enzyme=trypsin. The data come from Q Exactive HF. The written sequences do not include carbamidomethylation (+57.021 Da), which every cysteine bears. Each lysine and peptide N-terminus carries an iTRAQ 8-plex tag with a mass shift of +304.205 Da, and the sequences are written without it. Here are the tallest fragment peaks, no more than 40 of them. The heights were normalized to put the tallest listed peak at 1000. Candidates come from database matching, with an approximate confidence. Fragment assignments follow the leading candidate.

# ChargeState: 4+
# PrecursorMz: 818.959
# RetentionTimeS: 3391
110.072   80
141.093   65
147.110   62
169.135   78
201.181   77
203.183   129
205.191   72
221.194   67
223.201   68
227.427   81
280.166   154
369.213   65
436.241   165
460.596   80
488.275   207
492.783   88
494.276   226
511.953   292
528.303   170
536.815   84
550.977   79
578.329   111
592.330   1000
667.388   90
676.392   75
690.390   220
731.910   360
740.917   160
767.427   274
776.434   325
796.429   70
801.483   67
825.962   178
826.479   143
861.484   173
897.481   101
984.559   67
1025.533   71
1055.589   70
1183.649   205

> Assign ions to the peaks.
110.07 immonium H | 369.21 int PVTA | 436.24 b5++ | 492.78 b6++ | 528.30 b7++ | 592.33 b8++ | 667.39 y3 | 690.39 b10++ | 731.91 b11-H2O++ | 740.92 b11++ | 767.43 b12-H2O++ | 776.43 b12++ | 796.43 y4 | 825.96 b13++ | 861.48 b14++ | 897.48 y5 | 984.56 b6 | 1025.53 y6 | 1055.59 b7 | 1183.65 b8

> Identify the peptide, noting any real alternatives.
MQLHGIAQPVTAVALAAASLQTEKDT
Match confidence: 99%